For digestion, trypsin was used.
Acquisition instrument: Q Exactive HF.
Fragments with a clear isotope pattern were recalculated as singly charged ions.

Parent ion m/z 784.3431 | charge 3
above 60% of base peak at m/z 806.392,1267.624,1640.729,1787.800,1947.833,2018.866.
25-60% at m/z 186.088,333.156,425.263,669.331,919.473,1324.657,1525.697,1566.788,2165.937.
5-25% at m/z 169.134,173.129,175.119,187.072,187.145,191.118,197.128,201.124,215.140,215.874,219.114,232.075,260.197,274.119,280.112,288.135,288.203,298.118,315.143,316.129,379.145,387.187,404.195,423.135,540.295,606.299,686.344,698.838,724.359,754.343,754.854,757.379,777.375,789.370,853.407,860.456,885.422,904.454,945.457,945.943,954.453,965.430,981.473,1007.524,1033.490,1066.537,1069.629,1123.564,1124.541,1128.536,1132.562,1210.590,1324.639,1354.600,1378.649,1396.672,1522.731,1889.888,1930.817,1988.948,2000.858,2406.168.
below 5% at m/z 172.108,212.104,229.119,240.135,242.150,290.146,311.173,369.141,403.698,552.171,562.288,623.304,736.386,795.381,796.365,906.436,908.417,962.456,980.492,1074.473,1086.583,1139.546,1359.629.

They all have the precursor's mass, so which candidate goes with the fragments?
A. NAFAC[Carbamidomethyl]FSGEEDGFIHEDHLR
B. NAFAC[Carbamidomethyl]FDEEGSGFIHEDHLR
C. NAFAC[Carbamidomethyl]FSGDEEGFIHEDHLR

The answer is B. Matched ions (b and y): 19 for A, 24 for B and 19 for C.

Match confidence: almost certain
Fragment annotation: y17 (2018.866), y16 (1947.833), y15 (1787.800), y11 (1267.624), y14 (1640.729), y6 (806.392), b3 (333.156), y18 (2165.937), y3 (425.263), b2 (186.088), y5 (669.331), y13 (1525.697), y7 (919.473), y1 (175.119), y9 (1123.564), y16-NH3 (1930.817), int(EG) (187.072), y4 (540.295), y10 (1210.590), int(AF-CO) (191.118), y17-H2O (2000.858), int(C[Carbamidomethyl]FD) (423.135), y12 (1396.672), int(FAC[Carbamidomethyl]) (379.145), y12^2 (698.838), y13-H2O^2 (754.343), b3-NH3 (316.129), int(AF) (219.114), y12-H2O (1378.649), b4 (404.195), y13-NH3^2 (754.854), y8 (1066.537), int(AC[Carbamidomethyl]) (232.075), b3-H2O (315.143), y6-NH3 (789.370), y2 (288.203), y18-H2O^2 (1074.473), y9^2 (562.288), y6^2 (403.698)